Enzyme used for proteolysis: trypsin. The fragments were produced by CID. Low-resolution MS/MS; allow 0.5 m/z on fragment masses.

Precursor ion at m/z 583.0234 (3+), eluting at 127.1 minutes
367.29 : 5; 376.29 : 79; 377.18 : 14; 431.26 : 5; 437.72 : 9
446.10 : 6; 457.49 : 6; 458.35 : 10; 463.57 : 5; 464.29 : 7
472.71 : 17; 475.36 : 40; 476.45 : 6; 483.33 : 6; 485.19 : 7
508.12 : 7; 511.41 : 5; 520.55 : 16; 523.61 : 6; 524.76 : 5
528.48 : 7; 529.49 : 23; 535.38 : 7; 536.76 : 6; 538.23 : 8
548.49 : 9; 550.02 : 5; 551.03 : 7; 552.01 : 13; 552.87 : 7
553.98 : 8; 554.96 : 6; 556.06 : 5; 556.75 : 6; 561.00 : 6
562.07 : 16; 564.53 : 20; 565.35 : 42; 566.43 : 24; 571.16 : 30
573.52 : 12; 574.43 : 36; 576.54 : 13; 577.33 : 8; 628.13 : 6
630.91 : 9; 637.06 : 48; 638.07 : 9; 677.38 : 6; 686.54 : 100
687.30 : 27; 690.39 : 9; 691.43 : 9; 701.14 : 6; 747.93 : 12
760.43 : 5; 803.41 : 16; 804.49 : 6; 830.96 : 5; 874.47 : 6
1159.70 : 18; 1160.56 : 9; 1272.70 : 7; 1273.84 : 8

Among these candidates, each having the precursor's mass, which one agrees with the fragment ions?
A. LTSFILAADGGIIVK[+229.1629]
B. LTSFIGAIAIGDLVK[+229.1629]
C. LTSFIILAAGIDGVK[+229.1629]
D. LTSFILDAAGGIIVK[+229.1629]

LTSFIGAIAIGDLVK[+229.1629], option B. Match counts for b and y ions: 7 for A, 13 for B, 6 for C and 7 for D.

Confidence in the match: 0.99
Peak identities:
mz,ion
376.29,y1
475.36,y2
760.43,y5
472.71,y7^2
529.49,y8^2
565.35,y9^2
690.39,b7
803.41,b8
874.47,b9
437.72,b9^2
1159.70,b12
1272.70,b13
637.06,b13^2
686.54,b14^2
458.35,y2-NH3
520.55,y8-H2O^2
431.26,b4-H2O
677.38,b14-H2O^2
377.18,y1+i
476.45,y2+i
804.49,b8+i
1160.56,b12+i